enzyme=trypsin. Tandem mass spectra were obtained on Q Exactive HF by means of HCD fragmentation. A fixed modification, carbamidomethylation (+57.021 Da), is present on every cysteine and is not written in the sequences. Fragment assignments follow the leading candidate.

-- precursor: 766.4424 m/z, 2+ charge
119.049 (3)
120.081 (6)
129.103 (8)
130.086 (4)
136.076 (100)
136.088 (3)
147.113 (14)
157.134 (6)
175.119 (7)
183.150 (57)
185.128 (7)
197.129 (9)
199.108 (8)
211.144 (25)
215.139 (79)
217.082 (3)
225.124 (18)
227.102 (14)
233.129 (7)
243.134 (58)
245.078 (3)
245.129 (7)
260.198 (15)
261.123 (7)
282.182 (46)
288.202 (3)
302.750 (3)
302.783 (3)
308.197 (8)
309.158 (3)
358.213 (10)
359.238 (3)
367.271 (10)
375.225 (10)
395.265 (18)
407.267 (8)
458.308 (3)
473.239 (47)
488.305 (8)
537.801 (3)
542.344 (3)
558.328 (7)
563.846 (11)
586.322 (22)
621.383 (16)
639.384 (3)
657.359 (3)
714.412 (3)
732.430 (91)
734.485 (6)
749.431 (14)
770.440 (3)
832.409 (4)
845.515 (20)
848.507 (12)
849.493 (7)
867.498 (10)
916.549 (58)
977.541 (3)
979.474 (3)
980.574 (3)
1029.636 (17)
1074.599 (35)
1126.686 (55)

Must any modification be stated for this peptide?
No, nothing to report.

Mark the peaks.
147.113: y(1) +K | 260.198: y(2) +I | 375.225: y(3) +D | 488.305: y(4) +L | 732.430: y(6) +PF | 845.515: y(7) +L | 916.549: y(8) +A | 1029.636: y(9) +I | 1126.686: y(10) +P | 563.846: y(10)++ | 243.134: b(2) +EL | 129.103: y(1)-H2O | 130.086: y(1)-NH3 | 714.412: y(6)-H2O | 225.124: b(2)-H2O | 215.139: a(2) | 157.134: int(IA-CO) | 183.150: int(PI-CO) | 185.128: int(IA) | 211.144: int(PI) | 233.129: int(YP-CO) | 245.129: int(PF) | 261.123: int(YP) | 282.182: int(PIA) | 358.213: int(LPF) | 395.265: int(PIAL) | 473.239: int(PFLD) | 586.322: int(PFLDI) | 639.384: int(PIALPF) | 120.081: imm(F) | 136.076: imm(Y)

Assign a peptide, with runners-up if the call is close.
ELYPIALPFLDIK
ID confidence: 0.99
Other candidates: n/a